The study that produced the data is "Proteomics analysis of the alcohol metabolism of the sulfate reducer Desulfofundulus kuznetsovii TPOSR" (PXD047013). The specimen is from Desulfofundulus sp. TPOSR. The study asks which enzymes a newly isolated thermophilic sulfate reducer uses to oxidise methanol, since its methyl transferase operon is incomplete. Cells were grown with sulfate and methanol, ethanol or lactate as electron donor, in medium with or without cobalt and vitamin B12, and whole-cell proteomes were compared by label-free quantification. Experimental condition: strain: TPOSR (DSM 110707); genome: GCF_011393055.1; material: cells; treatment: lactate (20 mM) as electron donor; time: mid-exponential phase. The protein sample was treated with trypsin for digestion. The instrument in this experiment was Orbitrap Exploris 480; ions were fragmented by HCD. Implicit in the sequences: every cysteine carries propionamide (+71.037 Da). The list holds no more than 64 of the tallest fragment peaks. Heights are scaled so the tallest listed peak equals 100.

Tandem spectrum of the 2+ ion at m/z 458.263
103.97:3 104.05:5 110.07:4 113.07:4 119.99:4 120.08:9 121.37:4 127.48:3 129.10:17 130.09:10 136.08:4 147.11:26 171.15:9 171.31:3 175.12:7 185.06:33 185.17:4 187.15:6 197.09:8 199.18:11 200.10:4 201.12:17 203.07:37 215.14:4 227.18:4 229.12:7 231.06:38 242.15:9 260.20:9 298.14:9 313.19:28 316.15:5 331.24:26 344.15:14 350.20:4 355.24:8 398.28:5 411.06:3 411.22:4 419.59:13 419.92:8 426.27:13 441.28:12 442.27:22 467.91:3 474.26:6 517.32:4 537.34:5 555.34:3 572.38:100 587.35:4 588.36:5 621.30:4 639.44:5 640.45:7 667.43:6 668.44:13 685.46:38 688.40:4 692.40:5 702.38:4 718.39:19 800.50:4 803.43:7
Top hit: DDIIQALK
Match probability: 0.99
Mods: none
Calculated monoisotopic mass: 914.5073 Da
Matched intensity: 65%
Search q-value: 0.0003
Stretches of unproven order: I4-Q5
Ion assignments:
147.11  y(1)
260.20  y(2)
331.24  y(3)
572.38  y(5)
685.46  y(6)
800.50  y(7)
231.06  b(2)
344.15  b(3)
129.10  y(1)-H2O
130.09  y(1)-NH3
441.28  y(4)-H2O
442.27  y(4)-NH3
668.44  y(6)-NH3
203.07  a(2)
316.15  a(3)
199.18  int II-CO
200.10  int QA
201.12  int DI-CO
227.18  int II
229.12  int DI
242.15  int IQ
313.19  int IQA
355.24  int IIQ
426.27  int IIQA